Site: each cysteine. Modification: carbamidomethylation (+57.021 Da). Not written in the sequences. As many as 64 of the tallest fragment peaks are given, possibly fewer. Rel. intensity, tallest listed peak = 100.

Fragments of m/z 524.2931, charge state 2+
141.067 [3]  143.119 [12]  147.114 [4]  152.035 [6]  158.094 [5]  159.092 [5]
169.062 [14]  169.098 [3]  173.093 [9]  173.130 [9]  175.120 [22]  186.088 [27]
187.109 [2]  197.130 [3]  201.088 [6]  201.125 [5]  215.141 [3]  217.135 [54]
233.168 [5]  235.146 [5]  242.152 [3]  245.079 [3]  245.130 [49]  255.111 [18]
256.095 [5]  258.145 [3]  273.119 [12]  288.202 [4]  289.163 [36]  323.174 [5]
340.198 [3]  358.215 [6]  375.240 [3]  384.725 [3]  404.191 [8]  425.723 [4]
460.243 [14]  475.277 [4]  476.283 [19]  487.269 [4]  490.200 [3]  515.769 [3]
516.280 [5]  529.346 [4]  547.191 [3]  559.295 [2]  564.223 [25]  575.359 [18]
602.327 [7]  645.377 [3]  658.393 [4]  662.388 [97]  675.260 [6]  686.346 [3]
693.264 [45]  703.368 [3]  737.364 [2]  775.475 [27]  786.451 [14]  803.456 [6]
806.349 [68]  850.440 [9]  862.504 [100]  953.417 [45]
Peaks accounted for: 158.094 is a2 | 169.062 is b2-17 | 169.098 is int. SV-18 | 173.130 is int. SI-28 | 175.120 is y1 | 186.088 is b2 | 187.109 is int. SV | 201.125 is int. SI | 245.130 is a3 | 255.111 is b3-18 | 256.095 is b3-17 | 273.119 is b3 | 288.202 is y2 | 358.215 is y3-17 | 375.240 is y3 | 476.283 is y4 | 487.269 is y9-17^2+ | 575.359 is y5 | 662.388 is y6 | 775.475 is y7 | 862.504 is y8
Hits:
1. GQSISVTSIR: 99%
Mods: none; Share of listed intensity explained: 49%; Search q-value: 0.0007; Source protein: Complement component C7 (C7, P10643); Protein positions: 827-836; Neutral mass: 1046.572 Da

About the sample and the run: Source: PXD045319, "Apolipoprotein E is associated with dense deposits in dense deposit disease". Sample source (organism): Homo sapiens. Sample details: material: laser-microdissected glomeruli (FFPE kidney biopsy); clinical group: dense deposit disease. The digestion used trypsin.